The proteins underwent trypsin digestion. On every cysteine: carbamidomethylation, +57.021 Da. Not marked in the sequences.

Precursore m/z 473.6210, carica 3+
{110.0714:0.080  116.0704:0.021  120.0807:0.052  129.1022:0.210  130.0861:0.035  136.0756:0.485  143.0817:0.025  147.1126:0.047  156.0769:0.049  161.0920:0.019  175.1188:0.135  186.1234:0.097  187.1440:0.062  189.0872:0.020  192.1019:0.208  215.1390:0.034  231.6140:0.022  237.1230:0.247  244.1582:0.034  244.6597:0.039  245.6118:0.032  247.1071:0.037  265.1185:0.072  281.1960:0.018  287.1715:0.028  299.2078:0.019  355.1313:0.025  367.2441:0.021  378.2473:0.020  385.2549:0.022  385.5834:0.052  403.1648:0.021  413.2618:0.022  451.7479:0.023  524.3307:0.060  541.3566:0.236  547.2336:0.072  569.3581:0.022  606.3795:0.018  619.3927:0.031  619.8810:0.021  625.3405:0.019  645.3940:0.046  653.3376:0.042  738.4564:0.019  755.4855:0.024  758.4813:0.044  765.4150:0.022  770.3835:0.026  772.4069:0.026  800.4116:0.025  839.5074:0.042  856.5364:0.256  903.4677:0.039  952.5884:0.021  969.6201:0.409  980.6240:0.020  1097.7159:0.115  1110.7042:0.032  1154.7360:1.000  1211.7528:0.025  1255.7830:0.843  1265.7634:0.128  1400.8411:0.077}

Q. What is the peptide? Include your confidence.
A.
1. YTGKITTIPLRR (prob. 99%)

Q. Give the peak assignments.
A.
136.0756,imm(Y)
175.1188,y1
186.1234,GK internal
187.1440,IT-CO internal
215.1390,IT internal
237.1230,a2
247.1071,b2-H2O
265.1185,b2
287.1715,TGK internal
299.2078,GKI internal
367.2441,PLR internal
378.2473,y6++
385.5834,y10+++
524.3307,y4-NH3
541.3566,y4
569.3581,y10-NH3++
619.3927,y11-H2O++
619.8810,y11-NH3++
738.4564,y6-NH3
755.4855,y6
765.4150,b7
839.5074,y7-NH3
856.5364,y7
952.5884,y8-NH3
969.6201,y8
1097.7159,y9
1154.7360,y10
1255.7830,y11